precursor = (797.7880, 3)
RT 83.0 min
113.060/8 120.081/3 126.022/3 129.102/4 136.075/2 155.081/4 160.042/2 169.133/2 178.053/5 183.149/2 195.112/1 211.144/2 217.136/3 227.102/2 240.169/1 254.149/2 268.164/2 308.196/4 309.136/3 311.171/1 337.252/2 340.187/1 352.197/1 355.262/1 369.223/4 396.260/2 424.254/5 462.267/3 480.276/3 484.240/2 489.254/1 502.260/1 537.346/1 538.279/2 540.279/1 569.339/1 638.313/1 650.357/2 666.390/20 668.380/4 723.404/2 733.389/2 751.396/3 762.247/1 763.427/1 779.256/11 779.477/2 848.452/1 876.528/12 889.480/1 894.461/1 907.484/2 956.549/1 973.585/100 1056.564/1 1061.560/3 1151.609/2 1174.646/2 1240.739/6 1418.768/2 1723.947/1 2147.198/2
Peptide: IMPGVGLPELGSPGLPPLPSLPPR
Posterior probability: 0.90
Mods: none | Molecular formula: C111H183N27O29S | Theoretical neutral mass: 2390.3396 Da | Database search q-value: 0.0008 | Protein: Golgi reassembly-stacking protein 2 (Gorasp2, Q99JX3) | Protein's organism: Mus musculus | Order not fixed by the main ion series: I1-M2, P3-L7, P8-S12, P13-L15, S20-L21, P22-R24
Fragment matches:
113.060/8(?) 120.081/3(?) 126.022/3(?) 129.102/4(?) 136.075/2(?) 155.081/4(int. PG) 160.042/2(?) 169.133/2(?) 178.053/5(?) 183.149/2(int. LP-CO) 195.112/1(int. PP) 211.144/2(int. LP) 217.136/3(a2) 227.102/2(int. PE) 240.169/1(?) 254.149/2(int. PGV) 268.164/2(int. GLP) 308.196/4(int. LPP) 309.136/3(?) 311.171/1(int. PGVG) 337.252/2(?) 340.187/1(int. LPE) 352.197/1(y3-NH3) 355.262/1(?) 369.223/4(y3) 396.260/2(?) 424.254/5(int. PGVGL) 462.267/3(int. PGLPP) 480.276/3(?) 484.240/2(int. PELGS) 489.254/1(?) 502.260/1(?) 537.346/1(?) 538.279/2(?) 540.279/1(?) 569.339/1(y5) 638.313/1(?) 650.357/2(?) 666.390/20(y6) 668.380/4(b7) 723.404/2(?) 733.389/2(?) 751.396/3(?) 762.247/1(?) 763.427/1(?) 779.256/11(?) 779.477/2(y7) 848.452/1(?) 876.528/12(y8) 889.480/1(?) 894.461/1(?) 907.484/2(?) 956.549/1(y9-NH3) 973.585/100(y9) 1056.564/1(?) 1061.560/3(?) 1151.609/2(b12) 1174.646/2(?) 1240.739/6(y12) 1418.768/2(b15) 1723.947/1(?) 2147.198/2(y22)

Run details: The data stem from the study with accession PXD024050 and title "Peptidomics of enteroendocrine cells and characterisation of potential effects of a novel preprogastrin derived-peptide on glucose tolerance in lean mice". Sample species: Mus musculus. No protease was used to prepare these peptides. These spectra were measured on Q Exactive.